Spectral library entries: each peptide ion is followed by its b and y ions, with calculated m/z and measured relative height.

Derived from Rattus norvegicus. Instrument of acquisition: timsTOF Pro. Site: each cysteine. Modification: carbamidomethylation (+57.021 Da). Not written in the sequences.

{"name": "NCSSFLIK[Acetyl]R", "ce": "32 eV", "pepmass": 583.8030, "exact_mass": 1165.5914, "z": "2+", "msms": [[275.081, 37, "b2+"], [345.224, 48, "y2+"], [362.113, 42, "b3+"], [449.145, 16, "b4+"], [458.309, 71, "y3+"], [571.393, 71, "y4+"], [596.213, 30, "b5+"], [718.461, 62, "y5+"], [805.493, 68, "y6+"], [822.381, 20, "b7+"], [892.525, 100, "y7+"], [1052.556, 27, "y8+"]]}

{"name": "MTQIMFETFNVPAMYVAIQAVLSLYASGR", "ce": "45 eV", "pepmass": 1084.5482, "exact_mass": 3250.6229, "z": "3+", "msms": [[361.154, 52, "b3+"], [390.210, 21, "y4+"], [553.273, 9, "y5+"], [666.357, 56, "y6+"], [753.389, 42, "y7+"], [866.473, 14, "y8+"], [955.514, 100, "y18++"], [965.541, 19, "y9+"], [1036.579, 16, "y10+"]]}

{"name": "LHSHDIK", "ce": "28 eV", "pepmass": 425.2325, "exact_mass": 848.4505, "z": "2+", "msms": [[251.150, 47, "b2+"], [260.197, 71, "y2+"], [375.224, 51, "y3+"], [475.241, 61, "b4+"], [512.283, 25, "y4+"], [590.268, 100, "b5+"], [599.315, 75, "y5+"], [703.352, 8, "b6+"], [736.374, 31, "y6+"]]}

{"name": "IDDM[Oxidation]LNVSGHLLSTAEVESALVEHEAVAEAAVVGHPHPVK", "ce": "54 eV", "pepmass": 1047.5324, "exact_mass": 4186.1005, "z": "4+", "msms": [[343.234, 68, "y3+"], [480.293, 31, "y4+"], [485.285, 64, "y9++"], [491.181, 40, "b4+"], [549.748, 72, "b10++"], [577.346, 100, "y5+"], [604.265, 60, "b5+"], [606.290, 53, "b11++"], [706.348, 50, "b13++"], [714.405, 31, "y6+"], [718.308, 32, "b6+"], [741.415, 57, "y15++"], [756.872, 58, "b14++"], [771.426, 51, "y7+"], [805.936, 55, "y16++"], [817.376, 26, "b7+"], [856.912, 63, "b16++"], [870.494, 36, "y8+"], [874.466, 47, "y17++"], [904.408, 51, "b8+"], [938.987, 80, "y18++"], [969.563, 30, "y9+"], [970.967, 75, "b18++"], [988.521, 89, "y19++"], [1014.483, 41, "b19++"], [1040.600, 34, "y10+"], [1045.063, 28, "y20++"], [1050.002, 37, "b20++"], [1080.582, 48, "y21++"], [1098.488, 40, "b10+"], [1106.544, 47, "b21++"], [1111.637, 41, "y11+"], [1124.098, 64, "y22++"], [1188.619, 61, "y23++"], [1211.573, 20, "b11+"], [1311.717, 23, "y13+"], [1324.657, 14, "b12+"], [1389.169, 16, "b26++"], [1481.822, 29, "y15+"], [1488.775, 51, "y29++"]]}

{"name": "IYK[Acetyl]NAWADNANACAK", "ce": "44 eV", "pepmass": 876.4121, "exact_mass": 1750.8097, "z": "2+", "msms": [[277.155, 41, "b2+"], [378.181, 25, "y3+"], [447.260, 43, "b3+"], [449.218, 29, "y4+"], [561.303, 28, "b4+"], [563.261, 50, "y5+"], [632.340, 41, "b5+"], [634.298, 48, "y6+"], [748.341, 37, "y7+"], [818.420, 39, "b6+"], [863.368, 37, "y8+"], [889.457, 6, "b7+"], [934.405, 100, "y9+"], [1004.484, 40, "b8+"], [1120.484, 28, "y10+"], [1191.521, 26, "y11+"], [1305.564, 25, "y12+"]]}

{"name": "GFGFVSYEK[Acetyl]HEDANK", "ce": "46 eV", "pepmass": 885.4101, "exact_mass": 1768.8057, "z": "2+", "msms": [[261.156, 94, "y2+"], [262.119, 100, "b3+"], [332.193, 55, "y3+"], [409.187, 94, "b4+"], [447.220, 87, "y4+"], [508.255, 58, "b5+"], [576.262, 77, "y5+"], [595.287, 52, "b6+"], [713.321, 62, "y6+"], [758.351, 47, "b7+"], [883.427, 50, "y7+"], [887.393, 18, "b8+"], [1012.469, 61, "y8+"], [1057.499, 67, "b9+"], [1175.533, 37, "y9+"], [1194.558, 30, "b10+"], [1262.565, 75, "y10+"], [1323.600, 8, "b11+"], [1361.633, 30, "y11+"], [1438.627, 39, "b12+"], [1565.723, 35, "y13+"]]}

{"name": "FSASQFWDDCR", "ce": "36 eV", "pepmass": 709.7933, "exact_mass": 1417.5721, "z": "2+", "msms": [[235.108, 64, "b2+"], [335.150, 62, "y2+"], [393.177, 80, "b4+"], [450.177, 56, "y3+"], [521.235, 46, "b5+"], [565.203, 100, "y4+"], [668.304, 53, "b6+"], [751.283, 56, "y5+"], [898.351, 90, "y6+"], [1026.410, 79, "y7+"], [1084.437, 49, "b9+"], [1113.442, 45, "y8+"], [1184.479, 46, "y9+"], [1271.511, 38, "y10+"]]}

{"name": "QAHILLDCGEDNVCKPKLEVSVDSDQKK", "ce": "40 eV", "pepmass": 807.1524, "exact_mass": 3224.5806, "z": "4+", "msms": [[337.162, 24, "b3+"], [403.266, 63, "y3+"], [453.730, 40, "y8++"], [563.330, 31, "b5+"], [569.271, 60, "b10++"], [605.325, 34, "y5+"], [626.785, 67, "b11++"], [676.414, 17, "b6+"], [683.806, 44, "b12++"], [720.352, 35, "y6+"], [733.341, 68, "b13++"], [736.901, 47, "y13++"], [791.441, 53, "b7+"], [819.421, 83, "y7+"], [880.964, 67, "y15++"], [906.453, 50, "y8+"], [930.498, 66, "y16++"], [951.472, 7, "b8+"], [987.520, 19, "y17++"], [989.977, 39, "b17++"], [1005.521, 43, "y9+"], [1008.493, 19, "b9+"], [1045.033, 52, "y18++"], [1046.519, 64, "b18++"], [1111.041, 59, "b19++"], [1134.564, 39, "y10+"], [1137.536, 31, "b10+"], [1138.065, 100, "y20++"], [1160.575, 53, "b20++"]]}